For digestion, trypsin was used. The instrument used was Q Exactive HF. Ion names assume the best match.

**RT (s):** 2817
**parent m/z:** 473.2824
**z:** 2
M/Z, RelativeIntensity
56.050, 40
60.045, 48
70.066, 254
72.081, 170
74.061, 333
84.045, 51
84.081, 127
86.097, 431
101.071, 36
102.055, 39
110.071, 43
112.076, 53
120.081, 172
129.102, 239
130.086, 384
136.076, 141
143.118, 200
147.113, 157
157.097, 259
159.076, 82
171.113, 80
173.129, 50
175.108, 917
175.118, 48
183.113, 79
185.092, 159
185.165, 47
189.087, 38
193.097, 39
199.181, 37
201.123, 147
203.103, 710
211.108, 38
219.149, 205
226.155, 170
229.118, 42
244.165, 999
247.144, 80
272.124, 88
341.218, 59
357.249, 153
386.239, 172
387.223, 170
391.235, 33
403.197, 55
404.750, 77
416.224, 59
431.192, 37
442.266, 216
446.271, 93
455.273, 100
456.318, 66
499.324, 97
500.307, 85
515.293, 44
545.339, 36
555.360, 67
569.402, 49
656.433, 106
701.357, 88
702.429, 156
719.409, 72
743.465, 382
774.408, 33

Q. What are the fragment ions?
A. 147.11 -> y1 +K, 244.17 -> y2 +P, 357.25 -> y3 +I, 456.32 -> y4 +V, 569.40 -> y5 +L, 656.43 -> y6 +S, 743.47 -> y7 +S, 203.10 -> b2 +TT, 129.10 -> y1-H2O, 130.09 -> y1-NH3, 226.16 -> y2-H2O, 185.09 -> b2-H2O, 272.12 -> b3-H2O, 74.06 -> a1, 175.11 -> a2, 173.13 -> int SL-CO, 183.11 -> int SL-H2O, 189.09 -> int TS, 201.12 -> int SL, 387.22 -> int SSLV, 60.05 -> imm S, 70.07 -> imm P, 72.08 -> imm V, 84.08 -> imm K-NH3, 86.10 -> imm L/I

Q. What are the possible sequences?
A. TTSSLVIPK, probability 0.99

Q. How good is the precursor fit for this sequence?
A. Compared with the calculated m/z (473.2844), the error amounts to -4.2 ppm.

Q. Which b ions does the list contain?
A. b2.

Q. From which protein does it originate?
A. Aminopeptidase 2 (CNAG_04009, J9VLP9), residues 148 to 156.

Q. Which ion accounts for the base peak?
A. Peak m/z 244.165 -> y2: the last 2 residues (PK), charge 1+.